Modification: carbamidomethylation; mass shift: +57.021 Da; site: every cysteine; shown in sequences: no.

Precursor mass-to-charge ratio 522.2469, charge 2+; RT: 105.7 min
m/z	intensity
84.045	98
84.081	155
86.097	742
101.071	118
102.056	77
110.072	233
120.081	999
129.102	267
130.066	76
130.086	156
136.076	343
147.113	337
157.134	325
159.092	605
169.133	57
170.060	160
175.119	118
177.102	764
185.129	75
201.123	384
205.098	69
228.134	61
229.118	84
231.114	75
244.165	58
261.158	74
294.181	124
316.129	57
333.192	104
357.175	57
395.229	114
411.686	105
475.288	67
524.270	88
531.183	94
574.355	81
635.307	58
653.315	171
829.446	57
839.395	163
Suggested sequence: GFWEETFK, 99%
Mods: none
Molecular formula: C51H66N10O14
Calculated monoisotopic mass: 1042.4760 Da
Intensity explained: 56%
Cleavages seen: 6 of 7
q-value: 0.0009
Protein: Glycoside hydrolase family 31 N-terminal domain-containing protein (aagr-4, O17352)
Location: 175-182
Precursor neutral mass: 1042.479 Da
Order not fixed by the main ion series: G1-F2
What each peak is:
m/z 84.05: imm(E-H2O)
m/z 84.08: imm(K-NH3)
m/z 102.06: imm(E)
m/z 120.08: imm(F)
m/z 129.10: y1-H2O
m/z 130.09: y1-NH3
m/z 147.11: y1
m/z 159.09: imm(W)
m/z 177.10: a2
m/z 205.10: b2
m/z 294.18: y2
m/z 316.13: int(WE)
m/z 395.23: y3
m/z 411.69: y6-NH3 2+
m/z 524.27: y4
m/z 635.31: y5-H2O
m/z 653.32: y5
m/z 839.40: y6

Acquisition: Organisms in this study: Caenorhabditis elegans and Homo sapiens. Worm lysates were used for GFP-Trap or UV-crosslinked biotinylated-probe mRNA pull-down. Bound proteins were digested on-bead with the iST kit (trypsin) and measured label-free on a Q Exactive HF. The proteins underwent trypsin digestion. MS2 spectra: HCD, acquired on Q Exactive HF.